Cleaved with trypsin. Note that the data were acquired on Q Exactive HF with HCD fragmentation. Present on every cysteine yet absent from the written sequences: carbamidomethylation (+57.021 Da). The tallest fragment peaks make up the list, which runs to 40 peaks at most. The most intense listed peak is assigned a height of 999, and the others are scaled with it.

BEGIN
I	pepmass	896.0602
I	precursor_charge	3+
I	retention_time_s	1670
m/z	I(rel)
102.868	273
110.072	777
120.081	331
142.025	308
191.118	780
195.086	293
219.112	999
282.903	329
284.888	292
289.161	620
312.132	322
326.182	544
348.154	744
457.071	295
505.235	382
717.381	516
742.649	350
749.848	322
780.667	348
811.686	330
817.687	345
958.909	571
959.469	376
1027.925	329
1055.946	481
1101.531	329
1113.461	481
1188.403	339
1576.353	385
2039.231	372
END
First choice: AFEIDGHTDSDASDEHNQVLSENR
How sure: 0.90
PTMs: none
Formula: C109H164N34O46
Calculated monoisotopic mass: 2685.1539 Da
Precursor mass error: +1.8 ppm
Share of listed intensity explained: 55%
Backbone bonds with an ion: 9 of 23
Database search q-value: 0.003
Neutral mass: 2685.159 Da
Assigned peaks:
y_2 289.161
y_4 505.235
y_6 717.381
y_13++ 749.848
y_17++ 958.909
y_19++ 1055.946
y_20++ 1113.461
b_2 219.112
b_3 348.154
a_2 191.118
internal-GH 195.086
Imm-H 110.072
Imm-F 120.081